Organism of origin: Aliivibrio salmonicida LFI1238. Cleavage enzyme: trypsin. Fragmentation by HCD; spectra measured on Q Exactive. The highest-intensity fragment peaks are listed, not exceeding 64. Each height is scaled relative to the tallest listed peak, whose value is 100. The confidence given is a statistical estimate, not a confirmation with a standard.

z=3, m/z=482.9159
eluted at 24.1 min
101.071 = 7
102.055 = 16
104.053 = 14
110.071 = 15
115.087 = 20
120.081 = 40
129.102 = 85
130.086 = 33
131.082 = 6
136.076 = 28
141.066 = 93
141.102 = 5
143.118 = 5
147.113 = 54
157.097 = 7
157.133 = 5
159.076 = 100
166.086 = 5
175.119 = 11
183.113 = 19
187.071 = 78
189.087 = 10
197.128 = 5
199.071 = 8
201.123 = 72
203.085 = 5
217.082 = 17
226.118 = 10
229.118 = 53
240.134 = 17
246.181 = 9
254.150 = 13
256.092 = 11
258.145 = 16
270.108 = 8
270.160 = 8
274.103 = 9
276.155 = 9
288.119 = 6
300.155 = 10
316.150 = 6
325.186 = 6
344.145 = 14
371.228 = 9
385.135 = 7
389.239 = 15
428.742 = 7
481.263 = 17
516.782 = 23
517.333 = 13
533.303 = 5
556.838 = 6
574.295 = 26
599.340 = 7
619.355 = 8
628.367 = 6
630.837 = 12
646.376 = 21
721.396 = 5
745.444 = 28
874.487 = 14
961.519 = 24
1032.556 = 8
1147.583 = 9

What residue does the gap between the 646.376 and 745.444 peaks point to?
The difference is 99.068, which corresponds to valine (V), residue mass 99.068.

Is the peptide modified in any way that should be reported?
No modifications to list.

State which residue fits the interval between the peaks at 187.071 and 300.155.
The peaks are 113.084 apart, matching leucine or isoleucine (L/I) with residue mass 113.084.

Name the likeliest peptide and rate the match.
ADLDASEVEKLEK
P(correct): 99%
Other candidates: nothing close

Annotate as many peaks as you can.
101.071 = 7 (n/a)
102.055 = 16 (Imm-E)
104.053 = 14 (n/a)
110.071 = 15 (n/a)
115.087 = 20 (n/a)
120.081 = 40 (n/a)
129.102 = 85 (y(1)-H2O)
130.086 = 33 (y(1)-NH3)
131.082 = 6 (n/a)
136.076 = 28 (n/a)
141.066 = 93 (n/a)
141.102 = 5 (n/a)
143.118 = 5 (n/a)
147.113 = 54 (y(1))
157.097 = 7 (n/a)
157.133 = 5 (n/a)
159.076 = 100 (a(2))
166.086 = 5 (n/a)
175.119 = 11 (n/a)
183.113 = 19 (n/a)
187.071 = 78 (b(2))
189.087 = 10 (int(SE-CO))
197.128 = 5 (n/a)
199.071 = 8 (int(SE-H2O))
201.123 = 72 (int(DL-CO))
203.085 = 5 (n/a)
217.082 = 17 (int(SE))
226.118 = 10 (n/a)
229.118 = 53 (int(DL))
240.134 = 17 (n/a)
246.181 = 9 (n/a)
254.150 = 13 (n/a)
256.092 = 11 (int(DAS-H2O))
258.145 = 16 (y(2)-H2O)
270.108 = 8 (int(ASE-H2O))
270.160 = 8 (n/a)
274.103 = 9 (int(DAS))
276.155 = 9 (y(2))
288.119 = 6 (int(ASE))
300.155 = 10 (b(3))
316.150 = 6 (int(SEV))
325.186 = 6 (n/a)
344.145 = 14 (int(DLD))
371.228 = 9 (y(3)-H2O)
385.135 = 7 (n/a)
389.239 = 15 (y(3))
428.742 = 7 (y(7)-H2O^2)
481.263 = 17 (y(8)^2)
516.782 = 23 (y(9)^2)
517.333 = 13 (y(4))
533.303 = 5 (n/a)
556.838 = 6 (n/a)
574.295 = 26 (y(10)^2)
599.340 = 7 (n/a)
619.355 = 8 (n/a)
628.367 = 6 (y(5)-H2O)
630.837 = 12 (y(11)^2)
646.376 = 21 (y(5))
721.396 = 5 (n/a)
745.444 = 28 (y(6))
874.487 = 14 (y(7))
961.519 = 24 (y(8))
1032.556 = 8 (y(9))
1147.583 = 9 (y(10))

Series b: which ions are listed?
b2 and b3.

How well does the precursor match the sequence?
m/z calculated: 482.9156. Resulting error: +0.6 ppm.

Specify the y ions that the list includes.
y1, y2, y3, y4, y5, y6, y7, y8, y9, y10 and y11.

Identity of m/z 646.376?
The peak at m/z 646.376 comes from y(5), that is, the last 5 residues (EKLEK), charge 1+.